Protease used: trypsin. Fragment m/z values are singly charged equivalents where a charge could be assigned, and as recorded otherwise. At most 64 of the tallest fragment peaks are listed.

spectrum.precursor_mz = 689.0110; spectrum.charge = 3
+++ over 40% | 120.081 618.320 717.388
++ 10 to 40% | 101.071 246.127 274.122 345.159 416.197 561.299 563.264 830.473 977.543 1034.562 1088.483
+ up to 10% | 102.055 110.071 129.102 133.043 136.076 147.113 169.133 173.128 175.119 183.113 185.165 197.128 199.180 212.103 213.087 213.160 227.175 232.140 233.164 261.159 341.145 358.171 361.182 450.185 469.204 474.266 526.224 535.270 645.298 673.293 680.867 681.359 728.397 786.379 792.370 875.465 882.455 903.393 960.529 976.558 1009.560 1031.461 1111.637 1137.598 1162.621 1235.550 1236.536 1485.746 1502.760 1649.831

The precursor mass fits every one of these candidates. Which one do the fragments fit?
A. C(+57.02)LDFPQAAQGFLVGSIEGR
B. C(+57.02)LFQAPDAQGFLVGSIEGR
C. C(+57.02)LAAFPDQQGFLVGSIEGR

C, which is C(+57.02)LAAFPDQQGFLVGSIEGR. Matched b and y ions stand at 16 for A, 16 for B and 20 for C.

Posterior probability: 0.99
Labelled peaks: 101.071 immonium Q, 102.055 immonium E, 120.081 immonium F, 133.043 a1, 175.119 y1, 185.165 int LV-CO, 213.087 int PD, 213.160 int LV, 232.140 y2, 233.164 int FL-CO, 246.127 a2, 261.159 int FL, 274.122 b2, 341.145 int PDQ, 345.159 b3, 361.182 y3, 416.197 b4, 469.204 int PDQQ, 474.266 y4, 526.224 int PDQQG, 535.270 a5, 561.299 y5, 563.264 b5, 618.320 y6, 673.293 int PDQQGF, 717.388 y7, 830.473 y8, 977.543 y9, 1031.461 b9, 1034.562 y10, 1088.483 b10, 1162.621 y11, 1235.550 b11, 1502.760 y14, 1649.831 y15